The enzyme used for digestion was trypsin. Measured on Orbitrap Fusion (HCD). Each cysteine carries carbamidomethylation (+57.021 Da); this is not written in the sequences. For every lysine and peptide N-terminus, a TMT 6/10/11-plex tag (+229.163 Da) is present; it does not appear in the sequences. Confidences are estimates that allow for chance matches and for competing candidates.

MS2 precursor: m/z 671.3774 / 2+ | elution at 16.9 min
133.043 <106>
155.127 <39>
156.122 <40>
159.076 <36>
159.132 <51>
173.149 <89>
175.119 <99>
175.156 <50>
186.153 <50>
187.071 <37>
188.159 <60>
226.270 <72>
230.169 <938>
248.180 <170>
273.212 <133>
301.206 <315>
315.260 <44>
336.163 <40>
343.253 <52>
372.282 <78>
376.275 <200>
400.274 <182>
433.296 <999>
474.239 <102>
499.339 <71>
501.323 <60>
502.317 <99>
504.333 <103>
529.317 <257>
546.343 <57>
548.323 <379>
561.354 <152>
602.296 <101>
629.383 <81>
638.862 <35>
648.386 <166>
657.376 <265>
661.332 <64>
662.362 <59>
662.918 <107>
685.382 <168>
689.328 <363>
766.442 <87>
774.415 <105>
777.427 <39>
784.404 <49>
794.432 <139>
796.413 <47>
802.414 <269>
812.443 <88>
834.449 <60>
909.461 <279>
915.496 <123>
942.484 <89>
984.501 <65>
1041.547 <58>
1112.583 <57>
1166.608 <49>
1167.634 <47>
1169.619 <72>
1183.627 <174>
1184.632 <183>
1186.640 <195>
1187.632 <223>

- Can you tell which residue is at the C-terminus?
  Lysine, symbol K.

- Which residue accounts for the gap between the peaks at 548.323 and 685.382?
  Taking the difference yields 137.059, in agreement with histidine (H), residue mass 137.059.

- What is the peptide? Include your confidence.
  AVEQHN[Deamidated]GK
Reliability: 99%

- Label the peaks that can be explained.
  - 376.275: y1
- 433.296: y2
- 548.323: y3
- 685.382: y4
- 942.484: y6
- 1041.547: y7
- 301.206: b1
- 400.274: b2
- 529.317: b3
- 657.376: b4
- 794.432: b5
- 909.461: b6
- 796.413: y5-NH3
- 273.212: a1
- 372.282: a2
- 501.323: a3
- 629.383: a4
- 766.442: a5
- 230.169: intact tag